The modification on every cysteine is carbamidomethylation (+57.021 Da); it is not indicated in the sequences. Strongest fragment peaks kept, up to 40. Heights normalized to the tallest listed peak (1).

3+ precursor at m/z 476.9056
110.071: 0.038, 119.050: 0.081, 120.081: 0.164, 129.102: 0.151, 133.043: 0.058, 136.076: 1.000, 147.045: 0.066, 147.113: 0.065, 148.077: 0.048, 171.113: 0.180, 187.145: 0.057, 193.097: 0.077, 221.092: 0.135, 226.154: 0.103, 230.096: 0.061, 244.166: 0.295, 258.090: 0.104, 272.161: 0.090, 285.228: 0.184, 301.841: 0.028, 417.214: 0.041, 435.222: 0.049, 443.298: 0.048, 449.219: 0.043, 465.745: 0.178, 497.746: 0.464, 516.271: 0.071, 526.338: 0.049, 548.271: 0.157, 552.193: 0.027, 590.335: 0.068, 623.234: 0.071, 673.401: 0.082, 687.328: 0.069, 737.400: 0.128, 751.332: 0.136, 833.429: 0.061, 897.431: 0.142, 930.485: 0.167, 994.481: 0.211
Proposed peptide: YGITPCFM(ox)AKPK
Match confidence: 99%
PTMs: oxidation on M8; Molecular formula: C65H101N15O17S2; Precursor mass error: +0.6 ppm; Matched intensity: 89%; Protein's organism: Sordaria macrospora; Neutral mass: 1427.695 Da; Order taken from the database: Y1-G2, A9-K10
Explained peaks:
147.113 → y_1
244.166 → y_2
443.298 → y_4
590.335 → y_5
737.400 → y_6
897.431 → y_7
449.219 → y_7^2
994.481 → y_8
497.746 → y_8^2
548.271 → y_9^2
221.092 → b_2
435.222 → b_4
129.102 → y_1-H2O
226.154 → y_2-H2O
526.338 → y_5-CH4SO
673.401 → y_6-CH4SO
833.429 → y_7-CH4SO
930.485 → y_8-CH4SO
465.745 → y_8-CH4SO^2
516.271 → y_9-CH4SO^2
417.214 → b_4-H2O
193.097 → a_2
171.113 → internal-GI
230.096 → internal-PC-CO
258.090 → internal-PC
272.161 → internal-GIT
552.193 → internal-PCFM(ox)
623.234 → internal-PCFM(ox)A
751.332 → internal-PCFM(ox)AK
120.081 → immonium F
133.043 → immonium C(cam)
136.076 → immonium Y

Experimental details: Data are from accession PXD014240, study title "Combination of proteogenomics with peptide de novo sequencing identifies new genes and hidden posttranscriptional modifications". Sampled organism(s): Sordaria macrospora. Recorded for this sample: strain: R19027 (wild type); genotype: wild type; genome: PRJNA391581; material: mycelium; time: 7 days; medium: BMM liquid medium; method: trypsin digestion, pH 8. Cleaved with trypsin.